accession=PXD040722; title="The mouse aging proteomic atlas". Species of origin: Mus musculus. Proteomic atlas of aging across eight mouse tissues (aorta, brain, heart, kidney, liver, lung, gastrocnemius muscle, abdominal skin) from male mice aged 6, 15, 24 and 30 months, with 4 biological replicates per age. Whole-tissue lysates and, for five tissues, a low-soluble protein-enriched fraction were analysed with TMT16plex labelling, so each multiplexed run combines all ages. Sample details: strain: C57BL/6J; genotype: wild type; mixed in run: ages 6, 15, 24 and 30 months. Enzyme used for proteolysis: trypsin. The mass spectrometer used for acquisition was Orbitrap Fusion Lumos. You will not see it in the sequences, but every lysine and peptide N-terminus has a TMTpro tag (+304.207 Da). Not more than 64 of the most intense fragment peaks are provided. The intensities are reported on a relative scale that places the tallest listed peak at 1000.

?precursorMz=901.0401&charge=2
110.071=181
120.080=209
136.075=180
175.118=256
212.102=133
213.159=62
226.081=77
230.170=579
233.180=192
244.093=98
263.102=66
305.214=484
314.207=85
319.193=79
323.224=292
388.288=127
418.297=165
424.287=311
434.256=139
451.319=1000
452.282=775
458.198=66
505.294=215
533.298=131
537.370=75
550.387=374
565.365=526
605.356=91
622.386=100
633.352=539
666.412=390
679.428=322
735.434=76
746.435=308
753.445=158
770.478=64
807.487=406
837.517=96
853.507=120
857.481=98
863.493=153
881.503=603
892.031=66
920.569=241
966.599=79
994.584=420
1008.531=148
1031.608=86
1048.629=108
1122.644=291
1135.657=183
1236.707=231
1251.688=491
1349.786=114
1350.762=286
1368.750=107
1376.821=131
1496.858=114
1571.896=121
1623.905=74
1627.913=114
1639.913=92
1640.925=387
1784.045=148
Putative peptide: FLTSQLQEVK
P(correct): 0.99
Mods: only the fixed ones | Chemical formula: C70[13C]14H139N15[15N]4O23 | Precursor mass error: +0.8 ppm | Explained intensity: 59%
Ion assignments:
120.08 F immonium
305.21 whole tag
424.29 a1
451.32 y1
452.28 b1
537.37 a2
550.39 y2
565.37 b2
666.41 b3
679.43 y3
735.43 b4-H2O
753.45 b4
807.49 y4
853.51 a5
863.49 b5-H2O
881.50 b5
892.03 p-H2O 2+
920.57 y5
994.58 b6
1031.61 y6-NH3
1048.63 y6
1122.64 b7
1135.66 y7
1236.71 y8
1251.69 b8
1349.79 y9
1350.76 b9